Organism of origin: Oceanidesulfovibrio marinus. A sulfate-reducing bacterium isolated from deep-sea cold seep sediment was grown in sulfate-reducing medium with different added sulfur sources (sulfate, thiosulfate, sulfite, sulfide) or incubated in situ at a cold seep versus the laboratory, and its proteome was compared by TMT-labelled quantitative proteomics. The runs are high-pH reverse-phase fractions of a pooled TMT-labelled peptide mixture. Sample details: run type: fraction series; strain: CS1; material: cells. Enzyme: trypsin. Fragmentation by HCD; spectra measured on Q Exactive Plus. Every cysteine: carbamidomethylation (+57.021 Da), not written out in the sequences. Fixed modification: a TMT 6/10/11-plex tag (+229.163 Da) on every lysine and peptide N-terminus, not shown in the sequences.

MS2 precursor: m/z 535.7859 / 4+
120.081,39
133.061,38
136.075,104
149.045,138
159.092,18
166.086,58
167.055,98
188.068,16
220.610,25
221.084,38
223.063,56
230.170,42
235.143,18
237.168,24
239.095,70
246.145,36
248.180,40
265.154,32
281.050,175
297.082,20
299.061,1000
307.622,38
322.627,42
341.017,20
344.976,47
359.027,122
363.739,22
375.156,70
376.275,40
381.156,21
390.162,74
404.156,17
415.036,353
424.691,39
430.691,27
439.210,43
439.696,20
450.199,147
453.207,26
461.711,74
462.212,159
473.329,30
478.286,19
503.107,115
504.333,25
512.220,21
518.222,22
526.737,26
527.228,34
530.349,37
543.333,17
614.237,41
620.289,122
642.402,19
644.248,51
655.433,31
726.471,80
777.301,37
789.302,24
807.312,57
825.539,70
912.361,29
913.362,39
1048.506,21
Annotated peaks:
mz,ion
376.275,y1
473.329,y2
237.168,y2²⁺
530.349,y3
478.286,b2
120.081,immonium F
230.170,cleaved tag
Call: TFPTVDCSSCILGPK (high)
Mods: only the fixed ones
Monoisotopic mass: 2139.1110 Da
Precursor mass error: +1.6 ppm
Intensity explained: 5%
Bonds covered: 4 of 14
Protein's organism: Oceanidesulfovibrio marinus
Residues the ladder does not order: T1-F2, P3-L12